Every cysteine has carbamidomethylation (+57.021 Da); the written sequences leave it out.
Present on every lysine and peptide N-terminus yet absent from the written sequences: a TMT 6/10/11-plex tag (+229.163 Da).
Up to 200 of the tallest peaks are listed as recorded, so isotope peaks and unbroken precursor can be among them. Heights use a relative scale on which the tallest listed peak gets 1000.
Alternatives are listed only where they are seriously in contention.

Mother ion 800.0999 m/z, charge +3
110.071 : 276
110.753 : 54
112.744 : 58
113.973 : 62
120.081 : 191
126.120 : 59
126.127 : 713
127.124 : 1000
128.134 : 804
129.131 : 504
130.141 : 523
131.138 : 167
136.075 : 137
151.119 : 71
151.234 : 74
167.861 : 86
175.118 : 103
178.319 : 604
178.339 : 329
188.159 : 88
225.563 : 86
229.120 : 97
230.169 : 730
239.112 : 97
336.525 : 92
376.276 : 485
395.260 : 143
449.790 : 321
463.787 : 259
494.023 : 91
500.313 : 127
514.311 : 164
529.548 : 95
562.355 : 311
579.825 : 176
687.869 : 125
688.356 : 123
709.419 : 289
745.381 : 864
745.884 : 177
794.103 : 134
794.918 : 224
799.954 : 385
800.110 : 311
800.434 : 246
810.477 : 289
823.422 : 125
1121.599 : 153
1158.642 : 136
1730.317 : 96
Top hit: MKAHTMTDDVTFWK
Confidence in the match: almost certain, 99%
Other candidates: n/a
Modified residues: only the fixed ones | Molecular formula: C100[13C]12H175N22[15N]3O28S2 | Calculated monoisotopic mass: 2397.2793 Da | Matched intensity: 70% | Source protein: Clathrin heavy chain 1 (CLTC, Q00610) | Protein's organism: Homo sapiens
Peaks accounted for: y1 376.276 | y2 562.355 | y3 709.419 | y4 810.477 | b3++ 395.260 | b4++ 463.787 | b5++ 514.311 | b6 1158.642 | b6++ 579.825 | b8++ 687.869 | b9++ 745.381 | b10++ 794.918 | y7-H2O 1121.599 | prec-H2O+++ 794.103 | internal HT 239.112 | imm. H 110.071 | imm. F 120.081 | cleaved tag 230.169 | reporter 126.120 | reporter 126.127 | reporter 127.124 | reporter 128.134 | reporter 129.131 | reporter 130.141 | reporter 131.138 | b9++ iso1 745.884

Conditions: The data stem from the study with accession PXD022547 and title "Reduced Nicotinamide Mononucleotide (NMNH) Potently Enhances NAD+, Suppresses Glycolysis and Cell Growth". Sample from Homo sapiens. Digested with trypsin. Fragmentation was carried out by HCD, with Orbitrap Fusion Lumos as the instrument.